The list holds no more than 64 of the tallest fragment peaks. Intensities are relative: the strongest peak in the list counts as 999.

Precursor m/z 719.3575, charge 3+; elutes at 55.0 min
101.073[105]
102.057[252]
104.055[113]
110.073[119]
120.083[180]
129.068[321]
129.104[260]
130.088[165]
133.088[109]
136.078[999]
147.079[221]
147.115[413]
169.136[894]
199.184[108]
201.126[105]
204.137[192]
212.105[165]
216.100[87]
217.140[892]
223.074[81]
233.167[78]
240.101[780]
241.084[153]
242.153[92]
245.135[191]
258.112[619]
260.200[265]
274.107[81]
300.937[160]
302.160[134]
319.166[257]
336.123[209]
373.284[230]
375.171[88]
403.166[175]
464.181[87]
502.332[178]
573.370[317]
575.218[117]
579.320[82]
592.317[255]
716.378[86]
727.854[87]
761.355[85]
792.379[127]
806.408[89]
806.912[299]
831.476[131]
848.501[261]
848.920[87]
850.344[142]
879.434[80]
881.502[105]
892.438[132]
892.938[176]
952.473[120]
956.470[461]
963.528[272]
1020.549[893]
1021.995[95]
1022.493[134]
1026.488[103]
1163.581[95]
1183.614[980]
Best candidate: LMGASIEGAYHFYHFIDGK
Estimated probability: 0.99
PTMs: none
Calculated mass: 2155.0197 Da
Precursor mass error: +14.4 ppm
Explained intensity: 47%
Bonds covered: 13 of 18
Measured neutral mass: 2155.051 Da
Residues the ladder does not order: G8-Y10, H11-Y13, F15-I16
Fragment assignments: 147.115 -> y_1 | 204.137 -> y_2 | 319.166 -> y_3 | 579.320 -> y_5 | 716.378 -> y_6 | 1163.581 -> y_9 | 727.854 -> y_12++ | 792.379 -> y_13++ | 848.920 -> y_14++ | 892.438 -> y_15++ | 956.470 -> y_17++ | 1021.995 -> y_18++ | 245.135 -> b_2 | 302.160 -> b_3 | 129.104 -> y_1-H2O | 130.088 -> y_1-NH3 | 217.140 -> a_2 | 216.100 -> int. GAS | 240.101 -> int. EGA-H2O | 258.112 -> int. EGA | 102.057 -> E immonium | 104.055 -> M immonium | 110.073 -> H immonium | 120.083 -> F immonium | 136.078 -> Y immonium | 892.938 -> y_15++ isotope | 1022.493 -> y_18++ isotope

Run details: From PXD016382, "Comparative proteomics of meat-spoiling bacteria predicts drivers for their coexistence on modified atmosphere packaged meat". Protease: trypsin. Mass spectrometer Q Exactive HF-X, fragmentation HCD.